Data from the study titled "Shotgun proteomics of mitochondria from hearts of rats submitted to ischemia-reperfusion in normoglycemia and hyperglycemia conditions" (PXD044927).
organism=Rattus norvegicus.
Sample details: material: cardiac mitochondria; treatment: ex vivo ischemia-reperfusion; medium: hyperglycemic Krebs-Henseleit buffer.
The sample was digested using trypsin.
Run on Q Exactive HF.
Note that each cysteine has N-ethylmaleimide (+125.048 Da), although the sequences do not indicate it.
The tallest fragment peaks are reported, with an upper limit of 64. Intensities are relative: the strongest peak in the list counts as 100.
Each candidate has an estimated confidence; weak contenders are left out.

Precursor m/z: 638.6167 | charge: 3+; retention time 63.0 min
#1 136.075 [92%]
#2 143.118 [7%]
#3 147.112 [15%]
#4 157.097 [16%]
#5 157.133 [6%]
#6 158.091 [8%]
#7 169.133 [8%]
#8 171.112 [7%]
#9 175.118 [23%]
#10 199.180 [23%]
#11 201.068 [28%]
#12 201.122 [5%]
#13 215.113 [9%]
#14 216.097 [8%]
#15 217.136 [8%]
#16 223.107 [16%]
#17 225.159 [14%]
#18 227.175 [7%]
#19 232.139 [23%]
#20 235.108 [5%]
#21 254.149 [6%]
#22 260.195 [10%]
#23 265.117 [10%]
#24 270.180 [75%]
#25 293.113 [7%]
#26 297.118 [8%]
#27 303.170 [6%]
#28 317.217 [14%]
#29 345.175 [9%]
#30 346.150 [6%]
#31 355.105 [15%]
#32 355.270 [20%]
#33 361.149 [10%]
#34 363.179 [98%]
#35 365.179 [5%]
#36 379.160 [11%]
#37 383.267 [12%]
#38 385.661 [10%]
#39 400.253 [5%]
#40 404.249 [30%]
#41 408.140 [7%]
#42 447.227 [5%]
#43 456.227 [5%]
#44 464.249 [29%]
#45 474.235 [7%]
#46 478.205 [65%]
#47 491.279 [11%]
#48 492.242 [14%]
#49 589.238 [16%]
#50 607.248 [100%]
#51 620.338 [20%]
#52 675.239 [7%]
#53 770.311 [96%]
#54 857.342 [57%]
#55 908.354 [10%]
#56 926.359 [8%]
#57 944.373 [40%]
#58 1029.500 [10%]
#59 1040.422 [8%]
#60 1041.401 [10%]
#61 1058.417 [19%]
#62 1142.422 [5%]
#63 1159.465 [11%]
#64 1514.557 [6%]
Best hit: VGLIGSCTNSSYEDMGR
Probability correct: 99%
Modified residues: only the fixed ones; Molecular formula: C78H124N22O30S2; Theoretical neutral mass: 1912.8295 Da; Error: -0.6 ppm; Intensity explained: 70%; Cleavages seen: 13 of 16; Organism: Rattus norvegicus; Precursor neutral mass: 1912.828 Da
Peaks accounted for:
#1 136.075 [92%] "Imm-Y"
#2 143.118 [7%] "internal-GL-28"
#3 147.112 [15%] "?"
#4 157.097 [16%] "b2"
#5 157.133 [6%] "?"
#6 158.091 [8%] "y1-17"
#7 169.133 [8%] "?"
#8 171.112 [7%] "internal-GL"
#9 175.118 [23%] "y1"
#10 199.180 [23%] "internal-LI-28"
#11 201.068 [28%] "?"
#12 201.122 [5%] "?"
#13 215.113 [9%] "y2-17"
#14 216.097 [8%] "internal-TN"
#15 217.136 [8%] "?"
#16 223.107 [16%] "?"
#17 225.159 [14%] "?"
#18 227.175 [7%] "internal-LI"
#19 232.139 [23%] "y2"
#20 235.108 [5%] "?"
#21 254.149 [6%] "?"
#22 260.195 [10%] "?"
#23 265.117 [10%] "internal-YE-28"
#24 270.180 [75%] "b3"
#25 293.113 [7%] "internal-YE"
#26 297.118 [8%] "?"
#27 303.170 [6%] "?"
#28 317.217 [14%] "?"
#29 345.175 [9%] "?"
#30 346.150 [6%] "y3-17"
#31 355.105 [15%] "?"
#32 355.270 [20%] "a4"
#33 361.149 [10%] "?"
#34 363.179 [98%] "y3"
#35 365.179 [5%] "?"
#36 379.160 [11%] "?"
#37 383.267 [12%] "b4"
#38 385.661 [10%] "y6^2"
#39 400.253 [5%] "?"
#40 404.249 [30%] "?"
#41 408.140 [7%] "internal-YED"
#42 447.227 [5%] "?"
#43 456.227 [5%] "?"
#44 464.249 [29%] "?"
#45 474.235 [7%] "?"
#46 478.205 [65%] "y4"
#47 491.279 [11%] "?"
#48 492.242 [14%] "?"
#49 589.238 [16%] "y5-18"
#50 607.248 [100%] "y5"
#51 620.338 [20%] "?"
#52 675.239 [7%] "?"
#53 770.311 [96%] "y6"
#54 857.342 [57%] "y7"
#55 908.354 [10%] "?"
#56 926.359 [8%] "y8-18"
#57 944.373 [40%] "y8"
#58 1029.500 [10%] "?"
#59 1040.422 [8%] "?"
#60 1041.401 [10%] "?"
#61 1058.417 [19%] "y9"
#62 1142.422 [5%] "?"
#63 1159.465 [11%] "y10"
#64 1514.557 [6%] "y13-17"